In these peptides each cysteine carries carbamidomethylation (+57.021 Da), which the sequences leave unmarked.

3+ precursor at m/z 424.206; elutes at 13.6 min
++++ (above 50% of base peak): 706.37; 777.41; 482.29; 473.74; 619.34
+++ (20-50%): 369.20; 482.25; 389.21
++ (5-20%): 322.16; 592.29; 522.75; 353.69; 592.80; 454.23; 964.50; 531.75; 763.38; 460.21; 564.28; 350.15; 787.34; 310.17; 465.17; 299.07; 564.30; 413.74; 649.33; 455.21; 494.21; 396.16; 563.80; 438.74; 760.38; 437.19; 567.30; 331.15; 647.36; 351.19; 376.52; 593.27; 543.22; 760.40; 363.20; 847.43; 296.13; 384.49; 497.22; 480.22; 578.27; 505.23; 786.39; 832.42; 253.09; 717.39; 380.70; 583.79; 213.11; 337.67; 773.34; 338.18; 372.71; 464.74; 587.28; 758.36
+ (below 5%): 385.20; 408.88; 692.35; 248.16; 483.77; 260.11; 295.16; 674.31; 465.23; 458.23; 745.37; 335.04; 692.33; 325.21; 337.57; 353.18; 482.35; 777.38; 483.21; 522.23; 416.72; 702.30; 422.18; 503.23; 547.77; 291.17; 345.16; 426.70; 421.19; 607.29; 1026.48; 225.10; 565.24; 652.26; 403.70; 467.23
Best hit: SGYWASHLGHR
Confidence: 0.99
Chemical formula: C57H79N19O15; Calculated monoisotopic mass: 1269.6003 Da; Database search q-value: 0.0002; Observed mass: 1269.596 Da; Order not fixed by the main ion series: G2-Y3, H10-R11
Peak labels:
706.37	y6
777.41	y7
482.29	y4
473.74	y8-NH3++
619.34	y5
369.20	y3
482.25	y8++
389.21	y7++
322.16	int(YW-CO)
592.29	y10++
353.69	y6++
350.15	int(YW)
310.17	y5++
494.21	b4
760.38	y7-NH3
351.19	y3-H2O
296.13	int(ASH)
480.22	b9++
380.70	y7-NH3++
421.19	int(YWA)
225.10	int(SH)
565.24	b5
652.26	b6

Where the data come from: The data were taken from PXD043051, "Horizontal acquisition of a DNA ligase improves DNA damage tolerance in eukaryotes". The biological material was derived from Adineta vaga. Sample conditions: material: whole animal soluble protein extract. Cleaved with trypsin. Instrument = timsTOF Pro.